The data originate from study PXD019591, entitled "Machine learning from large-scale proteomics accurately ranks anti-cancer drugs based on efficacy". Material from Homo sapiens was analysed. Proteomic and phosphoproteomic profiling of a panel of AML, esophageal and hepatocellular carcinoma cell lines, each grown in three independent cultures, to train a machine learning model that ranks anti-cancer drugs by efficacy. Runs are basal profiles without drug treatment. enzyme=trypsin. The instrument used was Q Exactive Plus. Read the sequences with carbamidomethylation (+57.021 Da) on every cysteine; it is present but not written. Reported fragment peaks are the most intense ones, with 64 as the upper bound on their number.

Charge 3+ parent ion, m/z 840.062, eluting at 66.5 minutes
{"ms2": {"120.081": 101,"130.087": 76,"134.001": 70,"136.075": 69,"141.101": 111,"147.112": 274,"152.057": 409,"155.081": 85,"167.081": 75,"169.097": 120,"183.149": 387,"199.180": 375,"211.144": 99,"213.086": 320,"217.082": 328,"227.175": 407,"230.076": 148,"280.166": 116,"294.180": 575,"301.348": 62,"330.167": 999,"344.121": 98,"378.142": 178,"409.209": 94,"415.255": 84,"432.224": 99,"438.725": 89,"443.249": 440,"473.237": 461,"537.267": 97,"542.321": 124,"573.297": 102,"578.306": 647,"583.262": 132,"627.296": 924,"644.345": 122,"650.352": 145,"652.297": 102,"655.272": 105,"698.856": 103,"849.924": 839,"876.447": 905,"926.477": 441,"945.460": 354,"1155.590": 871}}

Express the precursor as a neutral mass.
Evaluating 3 × (m/z − 1.00728) gives 2517.164 Da.

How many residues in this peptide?
Length: 22 residues.

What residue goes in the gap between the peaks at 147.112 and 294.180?
With a residue mass of 147.068, phenylalanine (F) matches the gap of 147.068.

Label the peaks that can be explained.
330.17 (b3), 627.30 (y10++), 876.45 (y7), 1155.59 (y10-H3PO4), 578.31 (y10-H3PO4++), 294.18 (y2), 473.24 (y8-H3PO4++), 443.25 (b4), 227.18 (internal-LL), 183.15 (internal-PL-CO), 199.18 (internal-LL-CO), 945.46 (y8-H3PO4), 217.08 (b2), 213.09 (internal-PD), 147.11 (y1), 378.14 (internal-PLS[Phospho]), 230.08 (internal-ND), 650.35 (y5), 542.32 (b5), 169.10 (internal-PA), 141.10 (internal-PA-CO), 120.08 (immonium F), 211.14 (internal-PL), 344.12 (internal-NDN), 537.27 (y4), 409.21 (y3), 438.73 (y7++), 415.26 (a4), 130.09 (y1-NH3)

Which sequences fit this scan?
TDLLVNDNPDPAPLS[Phospho]PELQDFK
Assignment confidence: confident, 99%

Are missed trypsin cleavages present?
Count: 0.

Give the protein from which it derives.
Zinc finger transcription factor Trps1 (TRPS1, Q9UHF7), residues 202 to 223.

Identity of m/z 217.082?
You are looking at b2 at m/z 217.082, which corresponds to the first 2 residues (TD), charge 1+.

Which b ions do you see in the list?
b2, b3, b4 and b5.